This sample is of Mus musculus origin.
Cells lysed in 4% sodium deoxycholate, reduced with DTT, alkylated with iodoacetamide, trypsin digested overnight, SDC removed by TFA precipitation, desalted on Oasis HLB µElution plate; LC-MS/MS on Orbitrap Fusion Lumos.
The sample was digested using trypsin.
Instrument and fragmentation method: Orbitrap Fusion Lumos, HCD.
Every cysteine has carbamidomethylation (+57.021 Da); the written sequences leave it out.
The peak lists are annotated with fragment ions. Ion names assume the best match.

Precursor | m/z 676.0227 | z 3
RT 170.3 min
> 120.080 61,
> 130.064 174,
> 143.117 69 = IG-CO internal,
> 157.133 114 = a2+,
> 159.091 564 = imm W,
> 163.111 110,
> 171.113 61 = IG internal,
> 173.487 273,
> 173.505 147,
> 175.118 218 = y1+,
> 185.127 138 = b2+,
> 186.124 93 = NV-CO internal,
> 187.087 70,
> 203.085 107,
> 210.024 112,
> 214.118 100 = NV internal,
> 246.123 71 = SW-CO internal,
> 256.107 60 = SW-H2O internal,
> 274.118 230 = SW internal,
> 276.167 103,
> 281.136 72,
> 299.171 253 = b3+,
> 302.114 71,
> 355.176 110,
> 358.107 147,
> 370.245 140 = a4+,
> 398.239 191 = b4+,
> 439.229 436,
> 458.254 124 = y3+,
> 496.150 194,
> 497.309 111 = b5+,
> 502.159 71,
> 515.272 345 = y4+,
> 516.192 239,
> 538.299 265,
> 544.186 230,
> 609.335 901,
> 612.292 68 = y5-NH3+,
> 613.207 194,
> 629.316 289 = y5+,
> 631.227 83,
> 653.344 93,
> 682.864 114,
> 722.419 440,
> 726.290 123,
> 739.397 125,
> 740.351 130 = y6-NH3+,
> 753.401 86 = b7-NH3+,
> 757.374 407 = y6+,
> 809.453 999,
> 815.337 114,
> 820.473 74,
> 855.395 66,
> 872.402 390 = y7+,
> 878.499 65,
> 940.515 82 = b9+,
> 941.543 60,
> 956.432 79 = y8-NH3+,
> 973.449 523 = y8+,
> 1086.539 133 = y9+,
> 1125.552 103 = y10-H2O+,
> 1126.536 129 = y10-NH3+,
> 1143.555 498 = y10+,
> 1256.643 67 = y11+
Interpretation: LANVVSWIGLTDQNGPWR (prob. 99%)
Molecular formula: C92H140N26O26
Mass error: +1.5 ppm
Share of listed intensity explained: 48%
Bonds covered: 14 of 17
Residues whose order the peaks leave open: L1-A2, S6-W7, P16-W17